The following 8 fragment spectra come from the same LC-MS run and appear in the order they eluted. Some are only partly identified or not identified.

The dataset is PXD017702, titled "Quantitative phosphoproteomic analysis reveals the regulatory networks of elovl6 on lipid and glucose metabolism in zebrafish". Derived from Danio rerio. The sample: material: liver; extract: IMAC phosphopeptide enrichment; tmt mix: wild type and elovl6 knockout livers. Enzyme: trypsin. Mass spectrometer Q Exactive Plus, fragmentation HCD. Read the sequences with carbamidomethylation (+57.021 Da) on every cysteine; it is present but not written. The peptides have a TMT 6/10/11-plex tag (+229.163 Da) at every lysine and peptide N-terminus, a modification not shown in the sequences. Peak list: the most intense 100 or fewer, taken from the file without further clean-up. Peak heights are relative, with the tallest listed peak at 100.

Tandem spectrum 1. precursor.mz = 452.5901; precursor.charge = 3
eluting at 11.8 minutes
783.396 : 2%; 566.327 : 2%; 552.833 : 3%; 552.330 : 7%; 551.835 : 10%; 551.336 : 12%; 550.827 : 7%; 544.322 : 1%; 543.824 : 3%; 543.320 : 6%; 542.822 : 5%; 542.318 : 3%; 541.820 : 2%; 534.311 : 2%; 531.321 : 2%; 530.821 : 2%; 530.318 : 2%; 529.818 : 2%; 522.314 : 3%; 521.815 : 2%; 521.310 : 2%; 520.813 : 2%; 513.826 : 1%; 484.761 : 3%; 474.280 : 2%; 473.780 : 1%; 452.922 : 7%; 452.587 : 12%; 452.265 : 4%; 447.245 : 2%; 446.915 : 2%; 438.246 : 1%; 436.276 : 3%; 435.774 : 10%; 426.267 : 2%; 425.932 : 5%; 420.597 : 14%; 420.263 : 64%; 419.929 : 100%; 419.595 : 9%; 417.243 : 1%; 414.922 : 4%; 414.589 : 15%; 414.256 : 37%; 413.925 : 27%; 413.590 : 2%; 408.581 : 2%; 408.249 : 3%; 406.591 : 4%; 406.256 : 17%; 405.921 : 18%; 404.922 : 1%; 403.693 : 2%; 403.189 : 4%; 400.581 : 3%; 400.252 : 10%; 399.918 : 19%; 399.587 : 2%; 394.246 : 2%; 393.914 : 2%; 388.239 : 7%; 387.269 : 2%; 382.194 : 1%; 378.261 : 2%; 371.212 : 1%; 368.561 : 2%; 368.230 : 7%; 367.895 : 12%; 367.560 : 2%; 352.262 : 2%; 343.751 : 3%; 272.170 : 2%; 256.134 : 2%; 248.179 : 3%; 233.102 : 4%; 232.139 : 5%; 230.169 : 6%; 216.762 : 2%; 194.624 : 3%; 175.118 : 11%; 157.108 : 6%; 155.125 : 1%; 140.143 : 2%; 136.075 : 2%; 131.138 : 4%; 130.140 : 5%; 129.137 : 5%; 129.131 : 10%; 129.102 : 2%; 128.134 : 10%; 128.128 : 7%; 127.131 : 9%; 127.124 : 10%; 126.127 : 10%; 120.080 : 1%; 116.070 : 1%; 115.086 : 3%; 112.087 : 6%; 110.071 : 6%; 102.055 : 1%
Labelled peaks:
175.118: y1 +R
232.139: y2 +G
388.239: y3 +R
194.624: y3 2+
343.751: b2 2+ +VK
484.761: b4 2+ +S[Phospho]D
157.108: y1-H2O
371.212: y3-NH3
378.261: b3-H3PO4 2+
435.774: b4-H3PO4 2+
513.826: b5-H3PO4 2+
419.929: precursor-H3PO4 3+
446.915: precursor-NH3 3+
452.587: precursor 3+
112.087: imm(R-NH3)
230.169: intact tag
126.127: tag reporter
127.124: tag reporter
127.131: tag reporter
128.128: tag reporter
128.134: tag reporter
129.131: tag reporter
129.137: tag reporter
130.140: tag reporter
131.138: tag reporter
420.263: precursor-H3PO4 3+ isotope
420.597: precursor-H3PO4 3+ 2nd isotope
436.276: b4-H3PO4 2+ isotope
447.245: precursor-NH3 3+ isotope
452.922: precursor 3+ isotope
Peptide: VKS[Phospho]DRGR - 0.70

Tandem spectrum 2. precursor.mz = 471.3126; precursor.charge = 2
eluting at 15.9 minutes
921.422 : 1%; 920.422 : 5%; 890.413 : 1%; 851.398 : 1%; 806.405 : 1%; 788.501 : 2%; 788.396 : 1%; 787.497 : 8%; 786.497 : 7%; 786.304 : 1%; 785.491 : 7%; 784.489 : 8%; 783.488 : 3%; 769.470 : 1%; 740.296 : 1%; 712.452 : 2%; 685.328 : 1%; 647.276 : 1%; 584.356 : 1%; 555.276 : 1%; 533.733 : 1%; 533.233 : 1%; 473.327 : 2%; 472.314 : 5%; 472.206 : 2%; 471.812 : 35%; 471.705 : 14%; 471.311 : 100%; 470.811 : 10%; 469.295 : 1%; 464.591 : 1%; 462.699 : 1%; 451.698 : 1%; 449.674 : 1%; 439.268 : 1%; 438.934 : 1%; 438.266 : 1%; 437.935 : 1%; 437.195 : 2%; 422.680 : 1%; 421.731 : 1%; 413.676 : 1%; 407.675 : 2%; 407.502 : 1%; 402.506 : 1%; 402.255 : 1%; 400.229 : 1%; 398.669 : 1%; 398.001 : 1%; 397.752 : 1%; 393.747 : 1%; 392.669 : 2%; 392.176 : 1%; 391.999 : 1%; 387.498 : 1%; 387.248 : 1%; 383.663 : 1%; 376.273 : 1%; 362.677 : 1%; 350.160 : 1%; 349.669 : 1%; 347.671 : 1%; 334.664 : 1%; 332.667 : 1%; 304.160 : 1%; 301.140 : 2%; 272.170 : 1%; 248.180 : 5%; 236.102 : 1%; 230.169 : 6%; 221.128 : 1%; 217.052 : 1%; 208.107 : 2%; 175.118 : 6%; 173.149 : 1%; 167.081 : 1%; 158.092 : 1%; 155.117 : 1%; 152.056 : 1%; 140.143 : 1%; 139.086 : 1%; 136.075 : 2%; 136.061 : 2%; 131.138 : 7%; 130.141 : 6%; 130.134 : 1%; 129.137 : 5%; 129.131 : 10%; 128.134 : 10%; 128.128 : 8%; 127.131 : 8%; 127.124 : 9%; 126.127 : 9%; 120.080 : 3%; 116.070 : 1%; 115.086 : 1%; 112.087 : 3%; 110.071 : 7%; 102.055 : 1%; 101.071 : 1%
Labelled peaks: no ion series assigned
Peptide: unknown

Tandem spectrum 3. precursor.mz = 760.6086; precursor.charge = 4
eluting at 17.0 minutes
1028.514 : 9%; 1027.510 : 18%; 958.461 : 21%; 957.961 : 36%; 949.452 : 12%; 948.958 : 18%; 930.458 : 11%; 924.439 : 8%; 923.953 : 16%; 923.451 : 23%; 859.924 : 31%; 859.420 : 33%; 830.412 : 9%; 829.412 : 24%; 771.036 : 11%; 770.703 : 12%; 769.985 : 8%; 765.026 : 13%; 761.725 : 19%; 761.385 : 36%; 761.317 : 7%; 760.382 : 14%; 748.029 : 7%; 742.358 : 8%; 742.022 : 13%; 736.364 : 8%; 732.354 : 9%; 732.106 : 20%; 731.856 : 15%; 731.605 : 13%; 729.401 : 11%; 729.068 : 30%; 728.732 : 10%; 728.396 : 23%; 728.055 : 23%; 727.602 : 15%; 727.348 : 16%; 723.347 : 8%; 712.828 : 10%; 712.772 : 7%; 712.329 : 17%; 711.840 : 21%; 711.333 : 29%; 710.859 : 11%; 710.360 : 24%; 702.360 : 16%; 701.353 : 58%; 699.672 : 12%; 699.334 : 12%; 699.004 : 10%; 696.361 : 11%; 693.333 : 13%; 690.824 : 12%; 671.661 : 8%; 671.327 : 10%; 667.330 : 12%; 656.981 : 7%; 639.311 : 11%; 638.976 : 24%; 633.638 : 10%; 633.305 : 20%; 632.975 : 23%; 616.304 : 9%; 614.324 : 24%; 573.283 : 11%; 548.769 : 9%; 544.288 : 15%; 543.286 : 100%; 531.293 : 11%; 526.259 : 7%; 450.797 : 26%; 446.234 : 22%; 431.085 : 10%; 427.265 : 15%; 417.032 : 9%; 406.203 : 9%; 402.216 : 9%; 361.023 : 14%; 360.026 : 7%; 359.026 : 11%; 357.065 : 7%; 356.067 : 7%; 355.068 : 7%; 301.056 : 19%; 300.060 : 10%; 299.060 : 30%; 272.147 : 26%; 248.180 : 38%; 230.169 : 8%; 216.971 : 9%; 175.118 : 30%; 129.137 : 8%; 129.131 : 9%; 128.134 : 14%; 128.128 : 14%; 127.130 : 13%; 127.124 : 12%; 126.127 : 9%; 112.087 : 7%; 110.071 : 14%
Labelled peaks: no ion series assigned
Peptide: not identified

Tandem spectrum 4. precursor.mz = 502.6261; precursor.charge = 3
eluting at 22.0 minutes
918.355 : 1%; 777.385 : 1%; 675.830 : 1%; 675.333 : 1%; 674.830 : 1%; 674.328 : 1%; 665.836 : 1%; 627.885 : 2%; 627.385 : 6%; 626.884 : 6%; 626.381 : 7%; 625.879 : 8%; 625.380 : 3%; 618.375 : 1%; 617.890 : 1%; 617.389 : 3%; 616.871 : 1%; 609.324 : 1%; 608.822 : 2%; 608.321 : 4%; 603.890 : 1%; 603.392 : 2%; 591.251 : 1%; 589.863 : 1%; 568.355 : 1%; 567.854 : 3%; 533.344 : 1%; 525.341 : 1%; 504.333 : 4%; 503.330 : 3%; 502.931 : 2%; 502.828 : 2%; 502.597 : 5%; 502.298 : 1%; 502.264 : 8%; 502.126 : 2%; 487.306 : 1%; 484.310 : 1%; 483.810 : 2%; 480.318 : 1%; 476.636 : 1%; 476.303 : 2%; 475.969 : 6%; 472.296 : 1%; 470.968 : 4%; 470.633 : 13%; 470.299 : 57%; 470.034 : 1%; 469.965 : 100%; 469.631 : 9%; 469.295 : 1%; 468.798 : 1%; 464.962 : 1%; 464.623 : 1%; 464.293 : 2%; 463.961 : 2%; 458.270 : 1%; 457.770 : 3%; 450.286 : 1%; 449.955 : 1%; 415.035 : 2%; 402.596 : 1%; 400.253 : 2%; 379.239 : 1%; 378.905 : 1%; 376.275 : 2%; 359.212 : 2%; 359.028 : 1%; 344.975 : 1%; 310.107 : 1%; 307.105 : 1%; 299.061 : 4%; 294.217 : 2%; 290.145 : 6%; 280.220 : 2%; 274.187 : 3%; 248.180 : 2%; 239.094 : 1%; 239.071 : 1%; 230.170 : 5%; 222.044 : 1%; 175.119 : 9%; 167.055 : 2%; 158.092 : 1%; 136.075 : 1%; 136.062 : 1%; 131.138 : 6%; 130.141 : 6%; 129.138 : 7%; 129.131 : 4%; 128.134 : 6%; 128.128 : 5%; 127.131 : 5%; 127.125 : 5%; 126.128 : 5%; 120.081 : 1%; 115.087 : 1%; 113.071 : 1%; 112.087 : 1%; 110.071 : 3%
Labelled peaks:
175.119: y1 +R
274.187: y2 +V
359.212: b1 +E
472.296: b2 +L
483.810: b4 2+ +HK
533.344: b5 2+ +V
158.092: y1-NH3
468.798: y6-H3PO4 2+
525.341: y7-H3PO4 2+
567.854: b6-H3PO4 2+
617.389: b7-H3PO4 2+
469.965: precursor-H3PO4 3+
110.071: imm(H)
112.087: imm(R-NH3)
230.170: intact tag
126.128: tag reporter
127.125: tag reporter
127.131: tag reporter
128.128: tag reporter
128.134: tag reporter
129.131: tag reporter
129.138: tag reporter
130.141: tag reporter
131.138: tag reporter
470.299: precursor-H3PO4 3+ isotope
470.633: precursor-H3PO4 3+ 2nd isotope
470.968: precursor-H3PO4 3+ 3rd isotope
484.310: b4 2+ isotope
568.355: b6-H3PO4 2+ isotope
617.890: b7-H3PO4 2+ isotope
Peptide: ELHKVS[Phospho]VR - 0.70

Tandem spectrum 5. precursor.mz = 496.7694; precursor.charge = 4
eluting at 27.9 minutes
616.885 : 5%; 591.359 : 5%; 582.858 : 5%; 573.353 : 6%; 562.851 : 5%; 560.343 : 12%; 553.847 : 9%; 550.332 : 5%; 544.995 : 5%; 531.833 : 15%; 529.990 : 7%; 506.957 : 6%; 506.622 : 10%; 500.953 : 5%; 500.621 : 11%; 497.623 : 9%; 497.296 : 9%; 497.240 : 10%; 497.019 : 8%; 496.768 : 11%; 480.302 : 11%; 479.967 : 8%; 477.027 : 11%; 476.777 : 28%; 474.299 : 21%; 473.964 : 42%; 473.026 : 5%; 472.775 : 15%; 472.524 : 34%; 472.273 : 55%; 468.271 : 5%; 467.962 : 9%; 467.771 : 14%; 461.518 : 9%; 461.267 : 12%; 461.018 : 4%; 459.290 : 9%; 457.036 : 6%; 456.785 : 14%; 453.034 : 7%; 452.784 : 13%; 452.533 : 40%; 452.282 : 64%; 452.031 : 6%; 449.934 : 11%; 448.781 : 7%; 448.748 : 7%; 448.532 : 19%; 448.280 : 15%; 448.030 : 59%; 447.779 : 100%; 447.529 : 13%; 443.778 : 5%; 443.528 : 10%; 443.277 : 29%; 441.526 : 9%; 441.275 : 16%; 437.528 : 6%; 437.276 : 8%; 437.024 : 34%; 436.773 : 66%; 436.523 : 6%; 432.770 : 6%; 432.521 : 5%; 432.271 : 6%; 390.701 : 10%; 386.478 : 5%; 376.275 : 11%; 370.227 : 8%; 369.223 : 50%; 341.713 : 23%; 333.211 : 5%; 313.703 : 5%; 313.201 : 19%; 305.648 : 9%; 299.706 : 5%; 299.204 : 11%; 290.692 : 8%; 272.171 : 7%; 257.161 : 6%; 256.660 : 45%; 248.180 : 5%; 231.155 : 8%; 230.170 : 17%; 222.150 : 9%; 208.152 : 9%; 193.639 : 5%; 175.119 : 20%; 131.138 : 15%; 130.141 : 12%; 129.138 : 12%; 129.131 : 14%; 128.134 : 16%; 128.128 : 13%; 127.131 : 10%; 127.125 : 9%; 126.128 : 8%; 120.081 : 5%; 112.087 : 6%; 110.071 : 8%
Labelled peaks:
175.119: y1 +R
272.171: y2 +P
369.223: y3 +P
193.639: b1 2+ +R
222.150: b2 2+ +G
305.648: b3 2+ +S[Phospho]
390.701: b5 2+ +IG
449.934: b8 3+ +PLK
553.847: y8-H3PO4 2+
256.660: b3-H3PO4 2+
313.201: b4-H3PO4 2+
341.713: b5-H3PO4 2+
472.273: precursor-H3PO4 4+
496.768: precursor 4+
112.087: imm(R-NH3)
230.170: intact tag
126.128: tag reporter
127.125: tag reporter
127.131: tag reporter
128.128: tag reporter
128.134: tag reporter
129.131: tag reporter
129.138: tag reporter
130.141: tag reporter
131.138: tag reporter
257.161: b3-H3PO4 2+ isotope
313.703: b4-H3PO4 2+ isotope
370.227: y3 isotope
472.524: precursor-H3PO4 4+ isotope
472.775: precursor-H3PO4 4+ 2nd isotope
473.026: precursor-H3PO4 4+ 3rd isotope
497.019: precursor 4+ isotope
Peptide: RGS[Phospho]IGPLKTS[Phospho]PPR - 0.85; else RGS[Phospho]IGPLKT[Phospho]SPPR - 0.05
Positional isomers that this scan does not fully resolve.
Bond coverage: 8 of 12 | From protein: Epsin-3 isoform X1 (epn3a, A0AC58J3P7)

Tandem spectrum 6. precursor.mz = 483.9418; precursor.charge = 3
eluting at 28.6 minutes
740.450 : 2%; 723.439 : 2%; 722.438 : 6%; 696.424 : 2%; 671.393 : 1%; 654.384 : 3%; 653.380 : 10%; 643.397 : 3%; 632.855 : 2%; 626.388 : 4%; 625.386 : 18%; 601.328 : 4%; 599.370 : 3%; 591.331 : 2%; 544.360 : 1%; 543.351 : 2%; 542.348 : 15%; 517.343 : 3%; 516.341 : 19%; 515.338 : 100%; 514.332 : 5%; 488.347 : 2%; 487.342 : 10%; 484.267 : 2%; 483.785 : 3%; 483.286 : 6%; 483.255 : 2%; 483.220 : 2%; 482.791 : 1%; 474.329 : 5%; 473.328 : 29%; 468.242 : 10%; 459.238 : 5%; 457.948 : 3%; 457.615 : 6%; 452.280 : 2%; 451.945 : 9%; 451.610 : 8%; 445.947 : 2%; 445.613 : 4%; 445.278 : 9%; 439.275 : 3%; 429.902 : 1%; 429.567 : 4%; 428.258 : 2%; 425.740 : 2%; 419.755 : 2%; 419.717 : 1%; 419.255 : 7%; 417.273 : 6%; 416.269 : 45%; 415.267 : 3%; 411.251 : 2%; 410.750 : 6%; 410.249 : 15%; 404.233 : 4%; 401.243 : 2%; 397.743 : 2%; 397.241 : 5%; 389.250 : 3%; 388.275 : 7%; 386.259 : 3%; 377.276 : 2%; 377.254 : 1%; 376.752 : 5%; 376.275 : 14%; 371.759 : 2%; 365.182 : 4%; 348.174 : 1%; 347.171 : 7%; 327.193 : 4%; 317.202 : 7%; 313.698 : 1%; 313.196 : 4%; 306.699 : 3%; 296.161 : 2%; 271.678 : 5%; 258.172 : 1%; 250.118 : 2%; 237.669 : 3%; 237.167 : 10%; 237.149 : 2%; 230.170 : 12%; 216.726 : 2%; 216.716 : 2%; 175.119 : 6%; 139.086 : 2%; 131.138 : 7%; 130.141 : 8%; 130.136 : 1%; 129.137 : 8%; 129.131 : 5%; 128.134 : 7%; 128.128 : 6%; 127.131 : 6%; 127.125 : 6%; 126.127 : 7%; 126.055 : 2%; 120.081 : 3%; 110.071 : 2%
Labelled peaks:
376.275: y1 +K
473.328: y2 +P
237.167: y2 2+
419.717: y5 2+ +PTS[Phospho]
468.242: y6 2+ +P
317.202: b1 +S
416.269: b2 +V
515.338: b3 +V
542.348: y3-H3PO4
271.678: y3-H3PO4 2+
643.397: y4-H3PO4
740.450: y5-H3PO4
419.255: y6-H3PO4 2+
459.238: y6-H2O 2+
388.275: a2
487.342: a3
296.161: int(PPT)
230.170: intact tag
126.127: tag reporter
127.125: tag reporter
127.131: tag reporter
128.128: tag reporter
128.134: tag reporter
129.131: tag reporter
129.137: tag reporter
130.136: tag reporter
130.141: tag reporter
131.138: tag reporter
237.669: y2 2+ isotope
377.276: y1 isotope
417.273: b2 isotope
419.755: y6-H3PO4 2+ isotope
474.329: y2 isotope
488.347: a3 isotope
516.341: b3 isotope
517.343: b3 2nd isotope
543.351: y3-H3PO4 isotope
Peptide: SVVPPTS[Phospho]PK - 0.95
Bond coverage: 6 of 8 | From protein: Programmed cell death protein 4 (pdcd4b, Q7ZVK1)

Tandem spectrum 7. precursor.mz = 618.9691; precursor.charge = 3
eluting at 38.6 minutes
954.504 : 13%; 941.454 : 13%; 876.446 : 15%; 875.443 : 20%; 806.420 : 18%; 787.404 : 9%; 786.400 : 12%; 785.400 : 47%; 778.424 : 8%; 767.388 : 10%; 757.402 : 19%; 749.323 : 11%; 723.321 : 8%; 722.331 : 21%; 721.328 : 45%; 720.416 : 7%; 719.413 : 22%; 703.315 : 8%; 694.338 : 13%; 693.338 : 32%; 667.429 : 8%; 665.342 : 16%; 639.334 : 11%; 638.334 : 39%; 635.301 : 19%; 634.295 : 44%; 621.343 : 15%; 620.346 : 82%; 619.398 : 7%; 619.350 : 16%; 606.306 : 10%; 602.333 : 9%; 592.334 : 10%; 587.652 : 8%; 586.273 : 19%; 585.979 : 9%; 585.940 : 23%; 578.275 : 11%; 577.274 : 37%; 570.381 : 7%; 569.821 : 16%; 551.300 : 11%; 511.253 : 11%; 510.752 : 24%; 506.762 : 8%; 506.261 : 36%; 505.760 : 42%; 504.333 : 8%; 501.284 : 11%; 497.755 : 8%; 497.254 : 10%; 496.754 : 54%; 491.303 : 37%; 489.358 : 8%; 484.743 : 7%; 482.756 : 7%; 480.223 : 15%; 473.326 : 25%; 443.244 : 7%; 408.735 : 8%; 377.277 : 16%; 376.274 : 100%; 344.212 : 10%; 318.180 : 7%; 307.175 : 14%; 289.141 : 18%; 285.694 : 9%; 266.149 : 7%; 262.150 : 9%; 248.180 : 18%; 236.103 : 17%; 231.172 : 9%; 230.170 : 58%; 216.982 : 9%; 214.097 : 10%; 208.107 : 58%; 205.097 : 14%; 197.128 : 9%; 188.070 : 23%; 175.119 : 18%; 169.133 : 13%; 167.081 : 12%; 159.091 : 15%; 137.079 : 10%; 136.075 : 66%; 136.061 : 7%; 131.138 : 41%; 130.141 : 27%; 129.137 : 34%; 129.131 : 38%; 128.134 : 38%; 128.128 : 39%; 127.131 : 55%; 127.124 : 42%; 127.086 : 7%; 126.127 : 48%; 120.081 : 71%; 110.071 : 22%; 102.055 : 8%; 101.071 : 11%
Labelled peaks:
376.274: y1 +K
491.303: y2 +D
719.413: y4 +VE
408.735: y5 2+ +P
551.300: b3 +SFS
638.334: b4 +S
785.400: b5 +F
602.333: y3-H2O
443.244: y6-H3PO4 2+
767.388: b5-H2O
941.454: b7-H3PO4
757.402: a5
102.055: imm(E)
120.081: imm(F)
230.170: intact tag
126.127: tag reporter
127.124: tag reporter
127.131: tag reporter
128.128: tag reporter
128.134: tag reporter
129.131: tag reporter
129.137: tag reporter
130.141: tag reporter
131.138: tag reporter
231.172: intact tag isotope
377.277: y1 isotope
639.334: b4 isotope
720.416: y4 isotope
786.400: b5 isotope
787.404: b5 2nd isotope
Peptide: SFSSFSS[Phospho]PVEDK - 0.85; else SFSSFS[Phospho]SPVEDK - 0.10
Positional isomers that this scan does not fully resolve.
Bond coverage: 7 of 11 | From protein: Histone-lysine N-methyltransferase 2C (kmt2ca, A0A8M2B9E0)

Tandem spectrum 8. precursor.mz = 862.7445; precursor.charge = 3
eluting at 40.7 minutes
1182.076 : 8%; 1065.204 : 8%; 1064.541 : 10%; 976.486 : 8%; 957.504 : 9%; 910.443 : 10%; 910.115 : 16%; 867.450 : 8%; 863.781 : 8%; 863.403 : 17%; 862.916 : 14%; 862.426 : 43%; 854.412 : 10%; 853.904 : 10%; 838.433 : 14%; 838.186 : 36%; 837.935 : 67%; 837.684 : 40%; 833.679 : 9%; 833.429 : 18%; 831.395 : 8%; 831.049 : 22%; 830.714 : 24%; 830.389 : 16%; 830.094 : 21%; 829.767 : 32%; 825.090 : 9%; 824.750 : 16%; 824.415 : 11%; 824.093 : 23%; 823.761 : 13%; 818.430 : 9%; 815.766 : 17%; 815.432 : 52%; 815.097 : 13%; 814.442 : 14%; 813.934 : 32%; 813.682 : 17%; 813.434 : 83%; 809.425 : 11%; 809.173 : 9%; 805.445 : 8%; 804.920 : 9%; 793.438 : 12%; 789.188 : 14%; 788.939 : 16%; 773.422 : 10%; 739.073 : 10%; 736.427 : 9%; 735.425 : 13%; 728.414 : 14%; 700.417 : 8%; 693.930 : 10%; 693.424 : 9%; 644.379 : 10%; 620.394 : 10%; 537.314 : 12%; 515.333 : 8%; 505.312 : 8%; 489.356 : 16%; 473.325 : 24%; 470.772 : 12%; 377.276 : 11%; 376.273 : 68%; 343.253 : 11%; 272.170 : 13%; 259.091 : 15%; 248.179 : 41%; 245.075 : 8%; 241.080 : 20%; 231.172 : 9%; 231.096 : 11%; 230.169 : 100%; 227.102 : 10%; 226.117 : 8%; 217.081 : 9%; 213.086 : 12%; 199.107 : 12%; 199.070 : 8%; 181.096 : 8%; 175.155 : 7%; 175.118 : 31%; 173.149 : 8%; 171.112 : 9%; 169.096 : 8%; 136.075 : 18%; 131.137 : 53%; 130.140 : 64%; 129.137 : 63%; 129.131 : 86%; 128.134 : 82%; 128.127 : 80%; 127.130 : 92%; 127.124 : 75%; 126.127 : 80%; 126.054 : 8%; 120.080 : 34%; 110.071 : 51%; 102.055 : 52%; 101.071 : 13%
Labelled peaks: no ion series assigned
Peptide: none found